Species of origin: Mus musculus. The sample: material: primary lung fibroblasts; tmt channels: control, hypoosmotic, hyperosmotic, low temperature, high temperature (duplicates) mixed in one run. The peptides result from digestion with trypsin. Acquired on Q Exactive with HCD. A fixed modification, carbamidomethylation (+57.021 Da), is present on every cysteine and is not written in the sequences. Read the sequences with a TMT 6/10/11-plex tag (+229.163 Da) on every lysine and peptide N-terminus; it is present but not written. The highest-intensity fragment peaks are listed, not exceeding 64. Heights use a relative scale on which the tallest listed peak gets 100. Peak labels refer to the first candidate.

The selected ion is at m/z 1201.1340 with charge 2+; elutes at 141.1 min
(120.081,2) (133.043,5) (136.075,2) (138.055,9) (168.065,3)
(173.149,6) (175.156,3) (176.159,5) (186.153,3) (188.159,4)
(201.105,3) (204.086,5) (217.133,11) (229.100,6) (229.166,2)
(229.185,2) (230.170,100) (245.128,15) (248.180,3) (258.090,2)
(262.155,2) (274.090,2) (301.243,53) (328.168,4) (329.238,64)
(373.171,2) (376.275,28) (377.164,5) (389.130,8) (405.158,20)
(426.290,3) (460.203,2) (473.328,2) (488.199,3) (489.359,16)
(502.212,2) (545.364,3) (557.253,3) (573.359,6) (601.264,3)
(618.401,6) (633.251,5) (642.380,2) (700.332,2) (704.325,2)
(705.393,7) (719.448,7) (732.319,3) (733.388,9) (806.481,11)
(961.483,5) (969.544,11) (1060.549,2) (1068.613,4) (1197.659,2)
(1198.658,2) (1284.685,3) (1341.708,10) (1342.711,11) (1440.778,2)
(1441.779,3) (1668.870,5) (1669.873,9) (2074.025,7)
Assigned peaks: Imm-F (120.081); Imm-C(cam) (133.043); Imm-Y (136.075); int. PM-CO (201.105); int. PF-CO (217.133); int. PM (229.100); whole tag (230.170); int. PF (245.128); int. CP (258.090); a1+ (301.243); int. PMV (328.168); b1+ (329.238); int. VGSE (373.171); y1+ (376.275); int. CPM (389.130); int. PFC (405.158); b2+ (426.290); int. CPMV (488.199); y2+ (489.359); int. PFCP (502.212); a3+ (545.364); b3+ (573.359); int. PMVGSE (601.264); y3+ (618.401); int. PFCPM (633.251); a4+ (705.393); y4+ (719.448); int. PFCPMV (732.319); b4+ (733.388); y5+ (806.481); b6+ (961.483); y6+ (969.544); b7+ (1060.549); y7+ (1068.613); y8+ (1197.659); y8+ iso1 (1198.658); y9+ (1284.685); y10+ (1341.708); y10+ iso1 (1342.711); y11+ (1440.778); y11+ iso1 (1441.779); y13+ (1668.870); y13+ iso1 (1669.873)
Suggested sequence: VPFCPMVGSEVYSTEIK
Confidence: very high, 99%
PTMs: only the fixed ones | Chemical formula: C103[13C]8H175N21[15N]2O31S2 | Monoisotopic mass: 2400.2475 Da | Matched intensity: 87% | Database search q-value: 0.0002 | From protein: RuvB-like 1 (Ruvbl1, P60122)